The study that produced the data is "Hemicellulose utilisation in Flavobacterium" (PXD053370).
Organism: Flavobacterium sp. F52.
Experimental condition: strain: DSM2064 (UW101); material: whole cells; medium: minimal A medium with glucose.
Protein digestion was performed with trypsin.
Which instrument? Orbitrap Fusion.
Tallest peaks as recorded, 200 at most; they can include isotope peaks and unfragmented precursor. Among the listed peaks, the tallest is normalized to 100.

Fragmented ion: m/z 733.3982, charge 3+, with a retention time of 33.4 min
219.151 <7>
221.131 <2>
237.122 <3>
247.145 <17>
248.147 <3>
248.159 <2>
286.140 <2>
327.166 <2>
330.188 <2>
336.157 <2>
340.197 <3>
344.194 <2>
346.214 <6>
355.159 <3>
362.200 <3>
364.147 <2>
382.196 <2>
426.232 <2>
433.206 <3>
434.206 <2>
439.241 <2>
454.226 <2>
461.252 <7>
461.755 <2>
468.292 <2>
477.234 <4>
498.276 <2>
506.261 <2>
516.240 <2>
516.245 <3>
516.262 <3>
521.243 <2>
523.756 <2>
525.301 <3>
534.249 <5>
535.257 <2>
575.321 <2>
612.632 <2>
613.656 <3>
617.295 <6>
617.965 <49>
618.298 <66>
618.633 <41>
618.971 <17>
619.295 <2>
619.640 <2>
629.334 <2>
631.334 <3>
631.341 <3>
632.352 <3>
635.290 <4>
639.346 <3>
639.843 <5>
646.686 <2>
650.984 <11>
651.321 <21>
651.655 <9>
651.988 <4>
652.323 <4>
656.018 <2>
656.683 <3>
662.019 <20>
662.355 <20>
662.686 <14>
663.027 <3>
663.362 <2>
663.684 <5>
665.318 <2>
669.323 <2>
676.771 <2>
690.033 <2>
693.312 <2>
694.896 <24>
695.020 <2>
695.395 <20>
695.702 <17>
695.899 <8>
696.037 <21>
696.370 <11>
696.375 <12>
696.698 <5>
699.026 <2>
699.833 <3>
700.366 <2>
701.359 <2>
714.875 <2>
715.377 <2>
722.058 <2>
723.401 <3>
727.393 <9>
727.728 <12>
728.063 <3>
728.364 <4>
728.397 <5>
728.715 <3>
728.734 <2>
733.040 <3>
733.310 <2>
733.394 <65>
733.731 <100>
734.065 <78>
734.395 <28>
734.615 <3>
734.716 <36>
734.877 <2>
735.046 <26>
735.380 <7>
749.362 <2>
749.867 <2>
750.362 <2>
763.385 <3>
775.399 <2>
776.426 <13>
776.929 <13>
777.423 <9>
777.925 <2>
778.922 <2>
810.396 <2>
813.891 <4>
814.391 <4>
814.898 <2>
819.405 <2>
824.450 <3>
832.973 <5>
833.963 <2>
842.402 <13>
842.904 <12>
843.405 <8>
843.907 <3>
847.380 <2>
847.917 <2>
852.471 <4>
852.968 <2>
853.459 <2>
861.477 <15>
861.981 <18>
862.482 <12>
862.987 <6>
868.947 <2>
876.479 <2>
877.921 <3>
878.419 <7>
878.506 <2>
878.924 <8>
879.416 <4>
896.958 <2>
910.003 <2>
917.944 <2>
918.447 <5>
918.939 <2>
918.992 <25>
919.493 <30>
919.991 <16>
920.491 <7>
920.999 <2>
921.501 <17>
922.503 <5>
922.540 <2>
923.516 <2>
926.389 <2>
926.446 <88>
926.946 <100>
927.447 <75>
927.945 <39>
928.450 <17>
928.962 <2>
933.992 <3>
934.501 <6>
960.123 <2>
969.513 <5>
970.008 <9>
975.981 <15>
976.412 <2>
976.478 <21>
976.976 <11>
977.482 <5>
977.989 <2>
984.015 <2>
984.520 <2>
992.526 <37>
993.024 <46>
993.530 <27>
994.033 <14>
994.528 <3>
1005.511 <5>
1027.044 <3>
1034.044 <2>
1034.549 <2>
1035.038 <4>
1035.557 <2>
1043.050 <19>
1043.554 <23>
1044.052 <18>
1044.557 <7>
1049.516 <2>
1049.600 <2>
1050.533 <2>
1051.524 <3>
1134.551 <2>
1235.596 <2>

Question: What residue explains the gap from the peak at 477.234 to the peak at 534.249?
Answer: The two peaks differ by 57.015; this matches glycine (G), residue mass 57.021.

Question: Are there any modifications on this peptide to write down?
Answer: No modifications to list.

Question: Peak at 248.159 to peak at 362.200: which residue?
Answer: The spacing of 114.041 matches asparagine (N), whose residue mass is 114.043.

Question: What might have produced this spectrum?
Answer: ITFDGLYPNKKPTITFNTK
Match probability: 0.99

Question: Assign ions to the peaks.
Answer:
precursor^3+ isotope	733.731
precursor^3+ 2nd isotope	734.065
precursor^3+	733.394
y17^2+ isotope	993.024
y17^2+	992.526
b16^2+ isotope	919.493
precursor^3+ 3rd isotope	734.395
y17^2+ 2nd isotope	993.530
b16^2+	918.992
y12^2+	694.896
y18^2+ isotope	1043.554
y18^3+ isotope	696.037
y17^3+	662.019
y12^2+ isotope	695.395
y17^3+ isotope	662.355
y18^2+	1043.050
y18^2+ 2nd isotope	1044.052
y15^2+ isotope	861.981
y18^3+	695.702
y8	921.501
b16^2+ 2nd isotope	919.991
y15^2+	861.477
y17^2+ 3rd isotope	994.033
y17^3+ 2nd isotope	662.686
y13^2+ isotope	776.929
y13^2+	776.426
y18^3+ 2nd isotope	696.375
y15^2+ 2nd isotope	862.482
precursor-H2O^3+ isotope	727.728
y18^3+ 2nd isotope	696.370
precursor-H2O^3+	727.393
y13^2+ 2nd isotope	777.423
y12^2+ 2nd isotope	695.899
b16^2+ 3rd isotope	920.491
y8^2+	461.252
y18^2+ 3rd isotope	1044.557
y15^2+ 3rd isotope	862.987
y8 isotope	922.503
y18^3+ 3rd isotope	696.698
precursor-H2O^3+ 3rd isotope	728.397
y14^2+	832.973
b5	534.249
y15-H2O^2+	852.471
b4	477.234
internal-PNK	340.197
precursor-H2O^3+ 2nd isotope	728.063
b5-H2O	516.245
y3	362.200
y7	824.450
internal-FDGL	433.206
y9^2+	525.301
y17^3+ 3rd isotope	663.027
b11^2+	639.346
y6	723.401
b3-H2O	344.194
y17-NH3^2+	984.015
internal-TFD	364.147
b5 isotope	535.257
y13^2+ 3rd isotope	777.925
y18-H2O^2+ isotope	1034.549
b7	810.396
y8^2+ isotope	461.755
y15-H2O^2+ isotope	852.968
y18-H2O^2+	1034.044
a5	506.261
b6-H2O	629.334
y2	248.159
y17-NH3^2+ isotope	984.520
y9	1049.600
internal-FDGL isotope	434.206
internal-DGL	286.140
internal-PNKK	468.292
Apparently also in the isolation window: VFVPAGEVYTEEIKNSQMR, charge 3, m/z 733.03; its peaks: b2 247.145, b3 346.214, y5 635.290, b7 700.366, y6 763.385, y8 1005.511, y9 1134.551, y10 1235.596